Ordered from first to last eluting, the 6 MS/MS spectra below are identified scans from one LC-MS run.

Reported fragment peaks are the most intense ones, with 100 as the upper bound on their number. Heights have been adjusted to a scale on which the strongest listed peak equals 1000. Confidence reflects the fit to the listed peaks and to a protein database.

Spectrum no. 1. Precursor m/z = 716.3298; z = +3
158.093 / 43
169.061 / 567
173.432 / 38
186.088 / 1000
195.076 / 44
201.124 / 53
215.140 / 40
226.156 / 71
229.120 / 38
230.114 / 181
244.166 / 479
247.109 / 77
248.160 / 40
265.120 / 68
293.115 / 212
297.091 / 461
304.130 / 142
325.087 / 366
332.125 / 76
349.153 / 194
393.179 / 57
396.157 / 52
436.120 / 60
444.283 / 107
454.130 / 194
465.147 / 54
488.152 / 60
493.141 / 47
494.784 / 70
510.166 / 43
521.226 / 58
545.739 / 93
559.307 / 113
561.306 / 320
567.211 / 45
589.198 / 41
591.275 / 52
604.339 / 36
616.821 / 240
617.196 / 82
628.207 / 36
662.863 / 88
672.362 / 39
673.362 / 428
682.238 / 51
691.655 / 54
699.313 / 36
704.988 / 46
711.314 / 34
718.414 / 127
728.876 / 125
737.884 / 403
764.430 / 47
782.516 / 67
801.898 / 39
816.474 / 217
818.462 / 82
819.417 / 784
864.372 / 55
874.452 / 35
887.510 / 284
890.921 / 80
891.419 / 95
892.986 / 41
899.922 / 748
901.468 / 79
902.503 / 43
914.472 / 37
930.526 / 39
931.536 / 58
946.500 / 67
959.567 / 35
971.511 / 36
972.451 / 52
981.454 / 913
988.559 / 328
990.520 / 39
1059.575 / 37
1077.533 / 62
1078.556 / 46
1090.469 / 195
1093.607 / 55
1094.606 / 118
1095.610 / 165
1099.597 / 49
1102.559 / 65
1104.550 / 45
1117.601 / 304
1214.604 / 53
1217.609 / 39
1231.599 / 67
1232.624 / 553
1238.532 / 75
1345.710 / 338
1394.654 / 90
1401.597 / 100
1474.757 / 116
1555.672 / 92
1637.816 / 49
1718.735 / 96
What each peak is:
244.166: y2
561.306: y5
816.474: y7
887.510: y8
988.559: y9
494.784: y9^2+
1117.601: y10
559.307: y10^2+
1232.624: y11
616.821: y11^2+
1345.710: y12
673.362: y12^2+
1474.757: y13
737.884: y13^2+
1637.816: y14
819.417: y14^2+
899.922: y15^2+
981.454: y16^2+
186.088: b2
349.153: b3
510.166: b4
226.156: y2-H2O
1099.597: y10-H2O
728.876: y13-H2O^2+
890.921: y15-H2O^2+
972.451: y16-H2O^2+
169.061: b2-NH3
332.125: b3-NH3
493.141: b4-NH3
158.093: a2
201.124: internal LD-CO
229.120: internal LD
265.120: internal YE-CO
293.115: internal YE
297.091: internal YC[+58.0055]-CO
325.087: internal YC[+58.0055]
436.120: internal C[+58.0055]YE-H2O
454.130: internal C[+58.0055]YE
488.152: internal YC[+58.0055]Y
521.226: internal YELD
567.211: internal C[+58.0055]YEL
617.196: internal YC[+58.0055]YE
891.419: y15-H2O^2+ iso1
Best match: GQYC[+58.0055]YELDETAVRPGYPK (fairly confident)
Source protein: Vitronectin (Vtn, P29788)
Residues: 176-193

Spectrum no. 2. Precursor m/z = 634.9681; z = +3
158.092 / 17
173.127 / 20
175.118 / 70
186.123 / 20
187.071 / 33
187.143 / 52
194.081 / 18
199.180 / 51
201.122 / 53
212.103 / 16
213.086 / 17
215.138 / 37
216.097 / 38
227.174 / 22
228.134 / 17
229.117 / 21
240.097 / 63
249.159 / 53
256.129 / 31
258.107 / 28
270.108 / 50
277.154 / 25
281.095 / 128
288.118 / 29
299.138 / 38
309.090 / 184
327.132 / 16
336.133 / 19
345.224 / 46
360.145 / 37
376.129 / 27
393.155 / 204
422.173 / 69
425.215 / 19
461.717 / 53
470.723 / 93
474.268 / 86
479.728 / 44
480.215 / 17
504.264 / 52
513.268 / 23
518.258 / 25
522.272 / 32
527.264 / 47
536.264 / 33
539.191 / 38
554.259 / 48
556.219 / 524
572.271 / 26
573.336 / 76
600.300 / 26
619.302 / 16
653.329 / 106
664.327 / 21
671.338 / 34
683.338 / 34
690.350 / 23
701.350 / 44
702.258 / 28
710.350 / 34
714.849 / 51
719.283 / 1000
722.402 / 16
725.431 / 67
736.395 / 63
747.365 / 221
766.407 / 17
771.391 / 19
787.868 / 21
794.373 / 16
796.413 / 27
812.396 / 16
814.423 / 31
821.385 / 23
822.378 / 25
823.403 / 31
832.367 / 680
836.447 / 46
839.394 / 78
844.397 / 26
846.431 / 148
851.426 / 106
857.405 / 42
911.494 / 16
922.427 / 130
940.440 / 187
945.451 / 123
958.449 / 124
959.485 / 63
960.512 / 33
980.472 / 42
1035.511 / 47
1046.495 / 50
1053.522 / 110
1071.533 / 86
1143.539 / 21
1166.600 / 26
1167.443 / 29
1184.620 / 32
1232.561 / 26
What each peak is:
175.118: y1
336.133: y2
393.155: y3
556.219: y4
719.283: y5
360.145: y5^2+
832.367: y6
945.451: y7
1046.495: y8
1232.561: y10
823.403: y14^2+
258.107: b2
572.271: b5
671.338: b6
857.405: b8
958.449: b9
479.728: b9^2+
1071.533: b10
536.264: b10^2+
1184.620: b11
158.092: y1-NH3
376.129: y3-NH3
539.191: y4-NH3
702.258: y5-NH3
240.097: b2-H2O
425.215: b4-H2O
554.259: b5-H2O
653.329: b6-H2O
710.350: b7-H2O
839.394: b8-H2O
940.440: b9-H2O
470.723: b9-H2O^2+
1053.522: b10-H2O
527.264: b10-H2O^2+
1166.600: b11-H2O
747.365: b13-NH3^2+
186.123: internal GK
187.071: internal GE
187.143: internal TL-CO
199.180: internal LL-CO
201.122: internal EV-CO
215.138: internal TL
227.174: internal LL
229.117: internal EV
249.159: internal LY-CO
270.108: internal GET-H2O
277.154: internal LY
288.118: internal GET
299.138: internal YY-CO
327.132: internal YY
Best match: EQGKEVGETLLYYGC[+58.0055]R (fairly confident)
Source protein: NADPH--cytochrome P450 reductase (Por, P37040)
Residues: 552-567

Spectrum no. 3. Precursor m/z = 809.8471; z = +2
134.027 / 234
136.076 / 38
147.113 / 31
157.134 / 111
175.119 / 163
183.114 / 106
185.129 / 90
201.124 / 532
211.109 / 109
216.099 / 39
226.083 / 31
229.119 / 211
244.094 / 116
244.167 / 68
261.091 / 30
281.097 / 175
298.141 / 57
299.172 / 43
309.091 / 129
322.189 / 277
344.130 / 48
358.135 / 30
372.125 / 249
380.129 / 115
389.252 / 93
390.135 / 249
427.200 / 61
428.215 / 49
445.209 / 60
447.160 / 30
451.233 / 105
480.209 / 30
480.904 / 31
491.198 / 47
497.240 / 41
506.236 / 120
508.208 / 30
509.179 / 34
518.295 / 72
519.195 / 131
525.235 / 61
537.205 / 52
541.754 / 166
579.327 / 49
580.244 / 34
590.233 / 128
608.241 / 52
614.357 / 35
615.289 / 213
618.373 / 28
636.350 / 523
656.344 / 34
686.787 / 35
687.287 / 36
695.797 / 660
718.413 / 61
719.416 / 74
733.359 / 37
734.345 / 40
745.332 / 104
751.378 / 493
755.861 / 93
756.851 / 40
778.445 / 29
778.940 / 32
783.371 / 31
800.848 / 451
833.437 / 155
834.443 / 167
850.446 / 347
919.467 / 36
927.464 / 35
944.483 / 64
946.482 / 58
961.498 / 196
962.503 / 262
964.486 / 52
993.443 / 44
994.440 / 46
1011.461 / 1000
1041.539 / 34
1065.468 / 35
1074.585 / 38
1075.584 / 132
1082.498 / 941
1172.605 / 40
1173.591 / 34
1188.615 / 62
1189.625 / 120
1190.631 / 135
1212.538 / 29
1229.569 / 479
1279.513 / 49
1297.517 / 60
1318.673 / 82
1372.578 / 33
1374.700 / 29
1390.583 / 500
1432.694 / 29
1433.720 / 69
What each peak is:
175.119: y1
322.189: y2
451.233: y3
579.327: y4
636.350: y5
751.378: y6
850.446: y7
1011.461: y8
506.236: y8^2+
1082.498: y9
541.754: y9^2+
1229.569: y10
615.289: y10^2+
1390.583: y11
695.797: y11^2+
745.332: y12^2+
229.119: b2
390.135: b3
537.205: b4
608.241: b5
1297.517: b11
734.345: y6-NH3
993.443: y8-H2O
994.440: y8-NH3
1065.468: y9-NH3
1212.538: y10-NH3
1372.578: y11-H2O
686.787: y11-H2O^2+
687.287: y11-NH3^2+
211.109: b2-H2O
372.125: b3-H2O
519.195: b4-H2O
590.233: b5-H2O
1279.513: b11-H2O
201.124: a2
580.244: a5
800.848: precursor-H2O^2+
261.091: internal VC[+58.0055]
281.097: internal C[+58.0055]F-CO
309.091: internal C[+58.0055]F
380.129: internal C[+58.0055]FA
447.160: internal AC[+58.0055]VD
Best match: EVC[+58.0055]FAC[+58.0055]VDGKEFR (fairly confident)
Probably mixed in: ALNENLQDTVETIR (2+, m/z 808.42): b2 185.129, b3 299.172, y3 389.252, b4 428.215, y4 518.295, y6 718.413, y7 833.437, y8 961.498, y9 1074.585, y10 1188.615

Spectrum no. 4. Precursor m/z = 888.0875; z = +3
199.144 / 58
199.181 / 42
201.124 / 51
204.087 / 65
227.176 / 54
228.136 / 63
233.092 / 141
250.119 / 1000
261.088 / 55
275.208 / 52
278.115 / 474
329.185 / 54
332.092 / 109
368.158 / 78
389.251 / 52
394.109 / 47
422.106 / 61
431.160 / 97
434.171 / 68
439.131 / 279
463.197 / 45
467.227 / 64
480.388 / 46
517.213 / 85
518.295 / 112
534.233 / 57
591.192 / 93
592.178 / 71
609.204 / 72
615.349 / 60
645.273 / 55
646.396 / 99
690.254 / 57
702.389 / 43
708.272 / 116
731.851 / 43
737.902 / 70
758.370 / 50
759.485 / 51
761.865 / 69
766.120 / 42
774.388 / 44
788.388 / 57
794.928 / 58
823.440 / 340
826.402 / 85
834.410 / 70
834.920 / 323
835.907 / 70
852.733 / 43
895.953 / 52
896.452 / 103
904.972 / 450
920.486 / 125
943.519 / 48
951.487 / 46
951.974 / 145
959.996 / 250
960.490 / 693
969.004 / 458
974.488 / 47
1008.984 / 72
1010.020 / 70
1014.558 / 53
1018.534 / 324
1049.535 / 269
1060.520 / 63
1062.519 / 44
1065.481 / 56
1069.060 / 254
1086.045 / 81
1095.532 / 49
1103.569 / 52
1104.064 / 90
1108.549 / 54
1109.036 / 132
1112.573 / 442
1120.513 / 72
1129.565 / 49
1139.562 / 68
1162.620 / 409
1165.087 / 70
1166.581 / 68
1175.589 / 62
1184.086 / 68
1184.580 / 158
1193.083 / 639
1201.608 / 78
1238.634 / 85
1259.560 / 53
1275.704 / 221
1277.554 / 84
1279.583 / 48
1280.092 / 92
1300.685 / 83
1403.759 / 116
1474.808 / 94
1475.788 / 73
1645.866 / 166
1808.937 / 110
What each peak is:
275.208: y2
389.251: y3
518.295: y4
646.396: y5
759.485: y6
920.486: y7
1049.535: y8
1162.620: y9
1275.704: y10
1403.759: y11
702.389: y11^2+
1474.808: y12
737.902: y12^2+
794.928: y13^2+
1645.866: y14
823.440: y14^2+
1808.937: y15
904.972: y15^2+
969.004: y16^2+
1018.534: y17^2+
1069.060: y18^2+
1112.573: y19^2+
1193.083: y20^2+
278.115: b2
439.131: b3
895.953: y15-H2O^2+
896.452: y15-NH3^2+
959.996: y16-H2O^2+
960.490: y16-NH3^2+
1010.020: y17-NH3^2+
1103.569: y19-H2O^2+
1104.064: y19-NH3^2+
1184.086: y20-H2O^2+
1184.580: y20-NH3^2+
261.088: b2-NH3
422.106: b3-NH3
609.204: b5-H2O
708.272: b6-H2O
250.119: a2
199.181: internal II-CO
201.124: internal TV
227.176: internal II
228.136: internal VQ
329.185: internal TVQ
463.197: internal QYGN
1475.788: y12 iso1
Best match: NYC[+58.0055]STVQYGNAQIIEC[+58.0055]LKENKK (fairly confident)
Source protein: Golgi apparatus protein 1 (Glg1, Q61543)
Residues: 828-849

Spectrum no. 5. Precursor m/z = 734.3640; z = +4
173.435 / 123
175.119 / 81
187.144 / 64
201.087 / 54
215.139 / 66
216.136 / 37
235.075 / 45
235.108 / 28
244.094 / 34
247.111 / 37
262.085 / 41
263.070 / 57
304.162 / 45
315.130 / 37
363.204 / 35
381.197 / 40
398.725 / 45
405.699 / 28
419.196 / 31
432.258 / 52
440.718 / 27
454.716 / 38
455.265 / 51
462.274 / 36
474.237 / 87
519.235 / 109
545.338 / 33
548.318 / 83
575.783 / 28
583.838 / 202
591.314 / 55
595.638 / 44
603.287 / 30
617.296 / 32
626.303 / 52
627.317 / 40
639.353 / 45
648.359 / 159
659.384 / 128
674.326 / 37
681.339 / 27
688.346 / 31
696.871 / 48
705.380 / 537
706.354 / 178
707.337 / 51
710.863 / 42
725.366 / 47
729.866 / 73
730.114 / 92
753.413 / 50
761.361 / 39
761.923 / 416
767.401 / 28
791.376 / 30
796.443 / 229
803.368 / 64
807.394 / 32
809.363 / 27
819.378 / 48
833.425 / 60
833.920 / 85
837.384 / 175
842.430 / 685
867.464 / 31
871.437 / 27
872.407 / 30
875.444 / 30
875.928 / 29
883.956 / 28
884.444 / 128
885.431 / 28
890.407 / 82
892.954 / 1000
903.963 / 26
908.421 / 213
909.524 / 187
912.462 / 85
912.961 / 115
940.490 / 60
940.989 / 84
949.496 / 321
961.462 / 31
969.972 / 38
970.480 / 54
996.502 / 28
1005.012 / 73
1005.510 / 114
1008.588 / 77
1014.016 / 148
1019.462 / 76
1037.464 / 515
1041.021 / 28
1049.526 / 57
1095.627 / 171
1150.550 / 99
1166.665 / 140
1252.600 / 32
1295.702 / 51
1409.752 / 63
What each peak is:
175.119: y1
304.162: y2
432.258: y3
545.338: y4
659.384: y5
796.443: y6
398.725: y6^2+
909.524: y7
455.265: y7^2+
1008.588: y8
1095.627: y9
548.318: y9^2+
1166.665: y10
583.838: y10^2+
1295.702: y11
648.359: y11^2+
1409.752: y12
705.380: y12^2+
761.923: y13^2+
842.430: y14^2+
892.954: y15^2+
595.638: y15^3+
949.496: y16^2+
1014.016: y17^2+
235.108: b2
363.204: b3
462.274: b4
591.314: b5
837.384: b7
419.196: b7^2+
908.421: b8
454.716: b8^2+
1037.464: b9
519.235: b9^2+
1150.550: b10
575.783: b10^2+
626.303: b11^2+
639.353: y11-H2O^2+
696.871: y12-NH3^2+
753.413: y13-NH3^2+
833.425: y14-H2O^2+
833.920: y14-NH3^2+
883.956: y15-H2O^2+
884.444: y15-NH3^2+
940.490: y16-H2O^2+
940.989: y16-NH3^2+
1005.012: y17-H2O^2+
1005.510: y17-NH3^2+
1041.021: y18-NH3^2+
819.378: b7-H2O
890.407: b8-H2O
1019.462: b9-H2O
617.296: b11-H2O^2+
729.866: precursor-H2O^4+
730.114: precursor-NH3^4+
187.144: internal LT-CO
201.087: internal AE
215.139: internal LT
216.136: internal SK
235.075: internal TC[+58.0055]-CO
244.094: internal NE
263.070: internal TC[+58.0055]
315.130: internal NEA
Best match: FSKVEDMAELTC[+58.0055]LNEASVLHNLKER (fairly confident)
Source protein: Myosin-9 (Myh9, Q8VDD5)
Residues: 80-104

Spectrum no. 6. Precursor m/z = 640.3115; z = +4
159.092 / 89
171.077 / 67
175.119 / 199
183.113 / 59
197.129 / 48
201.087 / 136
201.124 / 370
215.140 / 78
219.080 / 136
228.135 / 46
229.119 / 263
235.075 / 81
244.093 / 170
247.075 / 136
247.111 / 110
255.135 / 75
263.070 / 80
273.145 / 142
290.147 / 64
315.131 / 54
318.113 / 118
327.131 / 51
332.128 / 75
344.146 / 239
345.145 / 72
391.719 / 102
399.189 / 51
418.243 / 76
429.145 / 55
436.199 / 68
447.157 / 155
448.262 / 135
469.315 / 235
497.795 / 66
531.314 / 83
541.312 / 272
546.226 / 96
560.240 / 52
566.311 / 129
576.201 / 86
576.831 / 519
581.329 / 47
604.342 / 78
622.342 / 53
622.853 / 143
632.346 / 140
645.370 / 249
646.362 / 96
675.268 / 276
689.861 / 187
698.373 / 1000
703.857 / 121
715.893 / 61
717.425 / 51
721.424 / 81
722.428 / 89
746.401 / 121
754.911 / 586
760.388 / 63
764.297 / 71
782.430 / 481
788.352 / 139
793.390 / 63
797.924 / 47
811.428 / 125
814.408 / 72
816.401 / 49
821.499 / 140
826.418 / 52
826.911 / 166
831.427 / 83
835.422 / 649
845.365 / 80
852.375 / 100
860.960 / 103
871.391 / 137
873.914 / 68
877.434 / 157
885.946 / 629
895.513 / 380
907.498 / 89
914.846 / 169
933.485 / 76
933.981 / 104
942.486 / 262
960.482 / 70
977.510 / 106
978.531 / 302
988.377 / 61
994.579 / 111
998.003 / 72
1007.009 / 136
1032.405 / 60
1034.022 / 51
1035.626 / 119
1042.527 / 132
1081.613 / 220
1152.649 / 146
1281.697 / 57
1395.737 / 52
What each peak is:
175.119: y1
290.147: y2
418.243: y3
645.370: y5
782.430: y6
391.719: y6^2+
895.513: y7
448.262: y7^2+
994.579: y8
497.795: y8^2+
1081.613: y9
541.312: y9^2+
1152.649: y10
576.831: y10^2+
1281.697: y11
1395.737: y12
698.373: y12^2+
754.911: y13^2+
835.422: y14^2+
885.946: y15^2+
942.486: y16^2+
1007.009: y17^2+
1042.527: y18^2+
229.119: b2
344.146: b3
546.226: b5
675.268: b6
788.352: b7
632.346: y11-H2O^2+
689.861: y12-NH3^2+
746.401: y13-NH3^2+
826.418: y14-H2O^2+
826.911: y14-NH3^2+
877.434: y15-NH3^2+
933.485: y16-H2O^2+
933.981: y16-NH3^2+
998.003: y17-H2O^2+
1034.022: y18-NH3^2+
871.391: b8-H2O
1032.405: b9-H2O
201.124: a2
197.129: internal LT-H2O
201.087: internal AE
215.140: internal LT
219.080: internal DM-CO
228.135: internal LN
235.075: internal TC[+58.0055]-CO
244.093: internal NE
247.075: internal DM
263.070: internal TC[+58.0055]
315.131: internal NEA
318.113: internal DMA
332.128: internal MAE
447.157: internal EDMA
345.145: b3 iso1
Best match: VEDMAELTC[+58.0055]LNEASVLHNLKDR (fairly confident)
Source protein: Myosin-10 (Myh10, Q61879)
Residues: 87-108

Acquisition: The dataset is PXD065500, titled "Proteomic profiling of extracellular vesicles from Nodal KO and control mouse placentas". The origin of the sample is Mus musculus. Extracellular vesicles were isolated from embryonic day 10.5 placentas of control mice and mice with a uterine-specific Nodal knockout. Proteomes of the vesicles were compared to see whether they reflect impaired placentation and midgestational pregnancy complications. The sample: material: placental extracellular vesicles; time: embryonic day 10.5; extract: size exclusion chromatography EVs, gel band. Protein digestion was performed with trypsin. Instrument for these spectra: Orbitrap Fusion.